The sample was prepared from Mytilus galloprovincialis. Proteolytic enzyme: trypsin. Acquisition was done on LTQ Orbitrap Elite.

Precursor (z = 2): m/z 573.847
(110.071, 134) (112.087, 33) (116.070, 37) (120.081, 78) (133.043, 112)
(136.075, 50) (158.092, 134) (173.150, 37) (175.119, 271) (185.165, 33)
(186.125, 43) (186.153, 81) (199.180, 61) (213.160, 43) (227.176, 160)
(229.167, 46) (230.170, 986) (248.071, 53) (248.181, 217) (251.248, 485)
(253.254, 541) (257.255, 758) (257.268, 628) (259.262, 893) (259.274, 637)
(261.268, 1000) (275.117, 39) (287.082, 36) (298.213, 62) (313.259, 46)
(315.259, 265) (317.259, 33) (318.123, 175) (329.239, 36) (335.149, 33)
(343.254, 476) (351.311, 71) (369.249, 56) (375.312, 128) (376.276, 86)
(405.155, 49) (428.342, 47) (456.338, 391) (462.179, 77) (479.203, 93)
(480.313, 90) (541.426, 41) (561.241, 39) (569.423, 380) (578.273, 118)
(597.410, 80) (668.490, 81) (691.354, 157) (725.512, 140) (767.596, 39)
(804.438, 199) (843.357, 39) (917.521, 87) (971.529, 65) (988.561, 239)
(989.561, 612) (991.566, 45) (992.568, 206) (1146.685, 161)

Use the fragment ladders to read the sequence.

Neutral precursor mass: 1145.679 Da, from m/z 573.847 at charge 2+.

The y series is read from the C-terminus and starts from water plus a proton (19.018):
y1 175.119: +156.101 = R
y2 335.149: +160.030 = C(+57.02)
y4 479.203: +144.054 = a gap, perhaps G + S
y5 578.273: +99.070 = V
y6 691.354: +113.081 = L/I
y7 804.438: +113.084 = L/I
Difference between MH+ and the last y ion: 342.25 = L/I with the terminal +229.16

b ions read from the N-terminal end; the starting point is a proton (1.007):
b1 343.254: +342.247 = L/I with the terminal +229.16
b2 456.338: +113.084 = L/I
b3 569.423: +113.085 = L/I
b4 668.490: +99.067 = V
b5 725.512: +57.022 = G
The whole peptide (MH+ - H2O) lies 403.16 above the last b ion, matching a stretch of undetermined residues

Across the two ladders, b 725.512 to the complement of y 335.149: 87.03 = S

The peptide assignment is [TMT6plex]-LLLVGSC[Carbamidomethyl]R, for which the calculated mass is 1145.679 Da. Telling L from I takes more than these masses.

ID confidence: very strong, 99%
Annotation: cleaved tag 230.170, b1 343.254, b2 456.338, b3 569.423, y1 175.119, a1 315.259, y7 804.438, y2-NH3 318.123, precursor 1146.685, y6 691.354, b5 725.512, y1-NH3 158.092, y5 578.273, imm(C(cam)) 133.043, y4 479.203, b4 668.490, y4-NH3 462.179, y3-NH3 405.155, a2 428.342, a3 541.426, y5-NH3 561.241, imm(R-NH3) 112.087, y2 335.149